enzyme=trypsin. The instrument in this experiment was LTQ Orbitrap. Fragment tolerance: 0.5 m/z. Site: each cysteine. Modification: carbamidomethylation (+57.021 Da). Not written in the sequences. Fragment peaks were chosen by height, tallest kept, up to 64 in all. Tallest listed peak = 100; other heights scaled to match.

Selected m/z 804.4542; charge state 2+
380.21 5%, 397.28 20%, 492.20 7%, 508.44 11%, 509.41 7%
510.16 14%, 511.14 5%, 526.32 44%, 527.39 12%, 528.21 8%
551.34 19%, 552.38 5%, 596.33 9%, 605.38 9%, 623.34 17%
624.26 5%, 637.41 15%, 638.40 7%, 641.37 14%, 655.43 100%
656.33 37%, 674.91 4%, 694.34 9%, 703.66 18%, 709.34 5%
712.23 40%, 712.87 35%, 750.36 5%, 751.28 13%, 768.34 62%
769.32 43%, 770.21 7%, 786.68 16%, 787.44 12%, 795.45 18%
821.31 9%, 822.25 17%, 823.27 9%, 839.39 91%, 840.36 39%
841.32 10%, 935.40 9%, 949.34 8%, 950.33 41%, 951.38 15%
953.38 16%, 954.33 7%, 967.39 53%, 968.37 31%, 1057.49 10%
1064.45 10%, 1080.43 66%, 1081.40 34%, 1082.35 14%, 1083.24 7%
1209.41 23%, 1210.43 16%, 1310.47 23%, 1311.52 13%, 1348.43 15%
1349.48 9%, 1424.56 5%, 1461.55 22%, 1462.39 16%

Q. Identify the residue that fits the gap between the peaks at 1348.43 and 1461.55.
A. gap=113.12; residue=leucine or isoleucine (L/I); residue mass=113.08

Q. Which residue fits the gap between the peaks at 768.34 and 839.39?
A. For a gap of 71.05, the match is alanine (A), with residue mass 71.04.

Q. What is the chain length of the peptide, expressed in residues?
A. It has 14 residues.

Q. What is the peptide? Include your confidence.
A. ALLTELQALEEHLK (very strong, 99%)

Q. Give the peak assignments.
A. y3-NH3 (380.21), y3 (397.28), b5-H2O (510.16), b5-H2O 13C (511.14), y4 (526.32), y4 13C (527.39), y10-H2O++ (596.33), y10++ (605.38), b6-H2O (623.34), b6-H2O 13C (624.26), b6 (641.37), y5 (655.43), y5 13C (656.33), b12++ (674.91), y12++ (712.23), y6-H2O (750.36), b7-H2O or y6-NH3 (751.28), y6 (768.34), parent-H2O++ (795.45), y7-H2O (821.31), b8-H2O or y7-NH3 (822.25), y7 (839.39), b9-H2O (935.40), y8-H2O (949.34), b9 (953.38), b9 13C (954.33), y8 (967.39), y8 13C (968.37), b10-H2O (1064.45), y9 (1080.43), y9 13C (1081.40), y10 (1209.41), y10 13C (1210.43), y11 (1310.47), y11 13C (1311.52), b12 (1348.43), b12 13C (1349.48), b13 (1461.55), b13 13C (1462.39)

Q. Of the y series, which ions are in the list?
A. y3, y4, y5, y6, y7, y8, y9, y10, y11 and y12.

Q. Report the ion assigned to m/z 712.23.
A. The signal at m/z 712.23 corresponds to y12++, namely the last 12 residues (LTELQALEEHLK), charge 2+.